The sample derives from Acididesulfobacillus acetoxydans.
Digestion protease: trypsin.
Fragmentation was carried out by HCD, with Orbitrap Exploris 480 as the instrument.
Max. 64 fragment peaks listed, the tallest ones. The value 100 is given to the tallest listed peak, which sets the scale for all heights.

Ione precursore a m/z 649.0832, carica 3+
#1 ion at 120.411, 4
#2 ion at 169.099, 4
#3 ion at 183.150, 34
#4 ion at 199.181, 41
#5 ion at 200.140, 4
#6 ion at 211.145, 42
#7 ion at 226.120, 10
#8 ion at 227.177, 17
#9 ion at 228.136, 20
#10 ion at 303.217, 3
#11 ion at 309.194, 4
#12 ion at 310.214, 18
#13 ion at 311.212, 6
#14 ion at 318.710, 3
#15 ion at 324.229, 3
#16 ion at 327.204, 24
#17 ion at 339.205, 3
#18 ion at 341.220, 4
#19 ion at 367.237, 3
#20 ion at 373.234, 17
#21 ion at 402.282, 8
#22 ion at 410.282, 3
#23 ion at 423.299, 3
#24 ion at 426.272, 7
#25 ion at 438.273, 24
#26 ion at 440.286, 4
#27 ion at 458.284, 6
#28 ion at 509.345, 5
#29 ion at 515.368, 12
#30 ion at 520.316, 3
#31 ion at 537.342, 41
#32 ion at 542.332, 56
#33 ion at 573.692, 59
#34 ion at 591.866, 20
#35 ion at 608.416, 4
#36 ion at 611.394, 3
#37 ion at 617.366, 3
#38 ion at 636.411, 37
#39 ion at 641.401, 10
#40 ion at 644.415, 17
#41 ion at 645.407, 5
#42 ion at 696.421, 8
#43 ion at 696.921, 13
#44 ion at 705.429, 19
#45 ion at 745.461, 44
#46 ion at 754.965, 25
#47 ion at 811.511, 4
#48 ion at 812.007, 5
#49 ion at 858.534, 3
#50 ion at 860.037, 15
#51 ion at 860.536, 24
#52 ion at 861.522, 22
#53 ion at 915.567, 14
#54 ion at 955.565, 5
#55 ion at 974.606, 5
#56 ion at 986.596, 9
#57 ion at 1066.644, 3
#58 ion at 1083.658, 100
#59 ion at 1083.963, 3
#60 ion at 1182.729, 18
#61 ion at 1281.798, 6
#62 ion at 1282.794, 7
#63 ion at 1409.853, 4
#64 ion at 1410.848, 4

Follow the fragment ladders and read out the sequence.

The precursor sits at m/z 649.0832 with charge 3+, so the neutral mass is 1944.228 Da.

The y series is read from the C-terminus and starts from water plus a proton (19.018):
y2 303.217: +284.199 = a gap that fits K + R (order open)
y3 402.282: +99.065 = V
y4 515.368: +113.086 = L/I
y5 644.415: +129.047 = E
y6 745.461: +101.046 = T
y7 858.534: +113.073 = L/I
y8 915.567: +57.033 = G
y9 986.596: +71.029 = A
y10 1083.658: +97.062 = P
y11 1182.729: +99.071 = V
y12 1281.798: +99.069 = V
y13 1409.853: +128.055 = Q
What is left from the last y ion to MH+: 535.38 = an unassigned stretch

With a proton (1.007) as the starting point, the b ladder from the N-terminus reads:
b2 227.177: +226.170 = maybe L/I + L/I
b3 324.229: +97.052 = P

b 324.229 plus y 1409.853 differs from the neutral mass plus two protons by 212.16 = a gap that fits L/I + V (order open)

Putting the steps together: <226.170>P<212.16>QVVPAGLTELV<284.199>. This is not a full sequence. Leu and Ile weigh the same, so both are written L.

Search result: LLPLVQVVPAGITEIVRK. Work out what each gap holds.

LL weighs 226.168, for the gap of 226.170.
LV weighs 212.152, for the gap of 212.16.
RK weighs 284.196, for the gap of 284.199.
Whole peptide: calculated 1944.214 Da, measured 1944.228.

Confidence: 0.99
Assignments: 169.099 is PA internal, 183.150 is LP-CO internal, 199.181 is a2, 200.140 is VQ-CO internal, 211.145 is LP internal, 226.120 is PAG internal, 227.177 is b2, 228.136 is VQ internal, 303.217 is y2, 310.214 is PLV internal, 324.229 is b3, 327.204 is VQV internal, 339.205 is PAGI internal, 341.220 is LVQ internal, 367.237 is VVPA internal, 373.234 is y6^2, 402.282 is y3, 423.299 is LPLV internal, 426.272 is VQVV internal, 438.273 is PLVQ internal, 440.286 is LVQV internal, 458.284 is y8^2, 515.368 is y4, 537.342 is PLVQV internal, 542.332 is y10^2, 573.692 is y16^3, 591.866 is y11^2, 636.411 is PLVQVV internal, 641.401 is y12^2, 644.415 is y5, 696.421 is y13-H2O^2, 696.921 is y13-NH3^2, 705.429 is y13^2, 745.461 is y6, 754.965 is y14^2, 811.511 is y15^2, 812.007 is y15^2 isotope, 858.534 is y7, 860.037 is y16^2, 860.536 is y16^2 isotope, 915.567 is y8, 986.596 is y9, 1066.644 is y10-NH3, 1083.658 is y10, 1182.729 is y11, 1281.798 is y12, 1282.794 is y12 isotope, 1409.853 is y13, 1410.848 is y13 isotope